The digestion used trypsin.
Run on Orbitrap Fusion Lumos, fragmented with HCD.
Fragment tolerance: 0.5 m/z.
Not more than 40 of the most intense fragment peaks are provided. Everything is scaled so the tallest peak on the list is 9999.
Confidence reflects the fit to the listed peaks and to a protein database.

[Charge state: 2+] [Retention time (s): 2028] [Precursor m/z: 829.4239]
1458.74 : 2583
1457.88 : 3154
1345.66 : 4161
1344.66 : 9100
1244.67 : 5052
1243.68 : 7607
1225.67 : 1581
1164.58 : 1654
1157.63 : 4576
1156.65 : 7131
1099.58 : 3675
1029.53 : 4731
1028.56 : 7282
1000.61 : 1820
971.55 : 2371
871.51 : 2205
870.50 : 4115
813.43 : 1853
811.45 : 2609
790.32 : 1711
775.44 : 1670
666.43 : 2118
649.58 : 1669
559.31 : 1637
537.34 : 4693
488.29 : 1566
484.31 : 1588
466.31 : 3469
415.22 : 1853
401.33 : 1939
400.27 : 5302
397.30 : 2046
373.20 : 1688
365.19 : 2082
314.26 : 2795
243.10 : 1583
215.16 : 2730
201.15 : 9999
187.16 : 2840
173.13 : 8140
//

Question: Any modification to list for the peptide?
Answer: Negative.

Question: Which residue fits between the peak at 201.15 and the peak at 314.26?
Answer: gap=113.11; residue=leucine or isoleucine (L/I); residue mass=113.08

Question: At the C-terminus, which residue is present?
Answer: Lysine, symbol K.

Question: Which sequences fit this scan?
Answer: TVITSGAGTGFEATFAK (confidence 99%)

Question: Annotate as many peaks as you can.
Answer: 365.19 = y3; 466.31 = y4; 537.34 = y5; 666.43 = y6; 813.43 = y7; 870.50 = y8; 971.55 = y9; 1028.56 = y10; 1099.58 = y11; 1156.65 = y12; 1243.68 = y13; 1344.66 = y14; 1457.88 = y15; 201.15 = b2; 314.26 = b3; 415.22 = b4; 559.31 = b6; 1225.67 = y13-H2O; 397.30 = b4-H2O; 484.31 = b5-H2O; 173.13 = a2; 871.51 = y8 iso1; 1029.53 = y10 iso1; 1157.63 = y12 iso1; 1244.67 = y13 iso1; 1345.66 = y14 iso1; 1458.74 = y15 iso1